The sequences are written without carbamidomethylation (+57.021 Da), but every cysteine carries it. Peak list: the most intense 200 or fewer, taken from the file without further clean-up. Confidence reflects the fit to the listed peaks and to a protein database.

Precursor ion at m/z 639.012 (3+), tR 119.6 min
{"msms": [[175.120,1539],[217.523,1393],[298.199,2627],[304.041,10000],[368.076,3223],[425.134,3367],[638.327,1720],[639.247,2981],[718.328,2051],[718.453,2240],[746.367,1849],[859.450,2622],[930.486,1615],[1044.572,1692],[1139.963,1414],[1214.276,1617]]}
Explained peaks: 175.120 y1, 746.367 y6, 859.450 y7, 930.486 y8
Sequence: LDTMIIQAVALIDDLDR
ID confidence: 90%
Molecular formula: C83H143N21O28S
Calculated monoisotopic mass: 1914.0132 Da
Matched intensity: 18%
Bonds covered: 4 of 16
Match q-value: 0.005
Source protein: Nucleolar protein 5, putative (TGME49_205510, S8F8S4)
Position in protein: 162-178
Species: Toxoplasma gondii
Neutral mass: 1914.014 Da
Stretches of unproven order: L1-V9, I12-D16

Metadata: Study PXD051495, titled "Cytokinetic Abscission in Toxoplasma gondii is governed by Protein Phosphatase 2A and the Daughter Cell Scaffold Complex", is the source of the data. This sample is of Toxoplasma gondii origin. Protease used: trypsin. Acquisition was done on Q Exactive HF.